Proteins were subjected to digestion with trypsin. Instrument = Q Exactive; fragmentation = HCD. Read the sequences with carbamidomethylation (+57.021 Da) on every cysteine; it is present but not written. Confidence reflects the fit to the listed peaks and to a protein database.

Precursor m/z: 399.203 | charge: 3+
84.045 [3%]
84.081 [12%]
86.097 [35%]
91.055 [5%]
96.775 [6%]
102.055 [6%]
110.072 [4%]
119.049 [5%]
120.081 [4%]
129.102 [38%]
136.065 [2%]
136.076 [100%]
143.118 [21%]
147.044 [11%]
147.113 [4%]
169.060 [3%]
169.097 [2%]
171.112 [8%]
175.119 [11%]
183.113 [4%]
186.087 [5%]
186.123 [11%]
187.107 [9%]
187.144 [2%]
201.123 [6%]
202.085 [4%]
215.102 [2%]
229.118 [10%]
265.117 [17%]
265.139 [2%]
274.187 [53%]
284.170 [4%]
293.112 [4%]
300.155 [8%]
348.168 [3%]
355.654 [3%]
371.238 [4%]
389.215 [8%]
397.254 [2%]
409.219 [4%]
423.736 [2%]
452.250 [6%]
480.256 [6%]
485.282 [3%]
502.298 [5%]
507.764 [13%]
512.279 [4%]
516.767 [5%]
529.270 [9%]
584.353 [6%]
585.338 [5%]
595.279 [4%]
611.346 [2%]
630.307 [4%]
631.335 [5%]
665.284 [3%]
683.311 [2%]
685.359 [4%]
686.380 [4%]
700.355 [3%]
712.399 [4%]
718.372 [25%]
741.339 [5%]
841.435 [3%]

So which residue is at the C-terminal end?
Residue: arginine (R).

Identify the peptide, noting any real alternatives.
1. YEGKSELDVR (prob. 99%)

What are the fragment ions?
E-H2O immonium at 84.045; K-NH3 immonium at 84.081; L/I immonium at 86.097; E immonium at 102.055; Y immonium at 136.076; y1 at 175.119; int GK at 186.123; int DV-CO at 187.107; int LD-CO at 201.123; int DV at 215.102; int LD at 229.118; a2 at 265.117; y2 at 274.187; b2 at 293.112; y3 at 389.215; y7^2+ at 423.736; y8^2+ at 452.250; y4 at 502.298; y9-H2O^2+ at 507.764; y9^2+ at 516.767; y5 at 631.335; y6-H2O at 700.355; y6 at 718.372

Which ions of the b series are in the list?
b2.

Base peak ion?
The annotation at m/z 136.076 is Y immonium, which stands for the immonium ion of tyrosine.